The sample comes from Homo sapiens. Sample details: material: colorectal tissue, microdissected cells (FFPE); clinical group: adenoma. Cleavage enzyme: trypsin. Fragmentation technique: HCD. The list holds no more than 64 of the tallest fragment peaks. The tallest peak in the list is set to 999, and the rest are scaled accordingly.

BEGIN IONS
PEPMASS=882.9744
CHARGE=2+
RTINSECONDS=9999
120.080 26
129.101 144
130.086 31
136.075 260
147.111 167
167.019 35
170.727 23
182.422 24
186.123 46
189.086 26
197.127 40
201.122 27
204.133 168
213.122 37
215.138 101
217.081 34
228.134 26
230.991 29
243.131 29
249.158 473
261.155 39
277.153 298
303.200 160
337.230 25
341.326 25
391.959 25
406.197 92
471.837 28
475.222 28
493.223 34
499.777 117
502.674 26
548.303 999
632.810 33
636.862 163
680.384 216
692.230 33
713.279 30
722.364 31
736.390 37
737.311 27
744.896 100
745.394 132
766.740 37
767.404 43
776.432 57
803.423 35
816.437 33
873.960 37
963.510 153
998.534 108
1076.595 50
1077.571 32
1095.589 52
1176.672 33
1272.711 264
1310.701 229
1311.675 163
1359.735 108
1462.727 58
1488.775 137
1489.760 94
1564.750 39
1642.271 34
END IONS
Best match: YIESPVLFLREDVGK (99%)
Modified residues: none
Precursor error: -6.5 ppm
Protein match: Tubulin--tyrosine ligase-like protein 12 (TTLL12, Q14166)
Location: 452-466
Species: Homo sapiens
Peak annotations:
120.080,immonium F
129.101,y1-H2O
130.086,y1-NH3
136.075,immonium Y
147.111,y1
186.123,y2-H2O
189.086,int(ES-CO)
197.127,int(PV)
204.133,y2
215.138,int(IE-CO)
217.081,int(ES)
243.131,int(IE)
249.158,a2
261.155,int(LF)
277.153,b2
303.200,y3
406.197,b3
475.222,b4-H2O
493.223,b4
636.862,y11++
680.384,y12++
736.390,y13-NH3++
744.896,y13++
745.394,y13++ M+1
816.437,y7
873.960,parent-H2O++
963.510,y8
1076.595,y9
1272.711,y11
1359.735,y12
1462.727,b12
1488.775,y13